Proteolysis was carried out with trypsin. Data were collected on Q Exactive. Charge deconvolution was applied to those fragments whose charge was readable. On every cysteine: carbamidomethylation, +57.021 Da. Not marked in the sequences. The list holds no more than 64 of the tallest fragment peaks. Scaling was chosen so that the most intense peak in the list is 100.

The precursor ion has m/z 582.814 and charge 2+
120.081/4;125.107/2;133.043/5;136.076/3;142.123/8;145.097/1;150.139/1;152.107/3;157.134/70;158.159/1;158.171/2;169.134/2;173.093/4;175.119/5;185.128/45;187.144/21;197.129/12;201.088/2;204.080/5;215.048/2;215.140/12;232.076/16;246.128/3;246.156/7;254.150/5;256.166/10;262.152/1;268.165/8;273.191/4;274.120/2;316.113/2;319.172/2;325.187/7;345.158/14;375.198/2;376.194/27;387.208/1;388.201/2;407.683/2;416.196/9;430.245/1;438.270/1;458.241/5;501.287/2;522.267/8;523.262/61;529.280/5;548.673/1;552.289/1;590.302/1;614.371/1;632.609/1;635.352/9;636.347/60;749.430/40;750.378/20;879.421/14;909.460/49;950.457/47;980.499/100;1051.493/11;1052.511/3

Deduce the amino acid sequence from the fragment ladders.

The precursor ion (m/z 582.814, charge 2+) has a neutral mass of 1163.613 Da.

y fragments, read from the C-terminus, starting with one water and one proton (19.018):
y1 175.119: +156.101 = R
y2 262.152: +87.033 = S
y3 319.172: +57.020 = G
y4 376.194: +57.022 = G
y5 523.262: +147.068 = F
y6 636.347: +113.085 = L/I
y7 749.430: +113.083 = L/I
y8 909.460: +160.030 = C(+57.02)
y9 980.499: +71.039 = A
Between the last y ion and the whole peptide (MH+): 184.12 = tentatively A + L/I, order unknown

b ions, from the N-terminus, starting at a proton (1.007):
b2 185.128: +184.121 = tentatively A + L/I, order unknown
b3 256.166: +71.038 = A
b4 416.196: +160.030 = C(+57.02)
b5 529.280: +113.084 = L/I

Putting the steps together: <gap 184.121>ACLLFGGSR. This is not a full sequence. L stands for leucine or isoleucine, which have the same mass.

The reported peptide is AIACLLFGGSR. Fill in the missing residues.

The gap of 184.121 is AI, calculated 184.121.
The whole peptide comes to 1163.612 Da, against 1163.613 measured.

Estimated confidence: firm, 99%
Interpreted peaks:
F immonium	120.081
C(cam) immonium	133.043
a2	157.134
y1	175.119
b2	185.128
int(AC-CO)	204.080
int(AC)	232.076
int(CL-CO)	246.128
b3	256.166
y2	262.152
int(CL)	274.120
y3	319.172
int(IAC)	345.158
y4	376.194
int(CLL)	387.208
a4	388.201
b4	416.196
int(IACL)	458.241
a5	501.287
y5	523.262
b5	529.280
y6	636.347
y7	749.430
y8	909.460
y9	980.499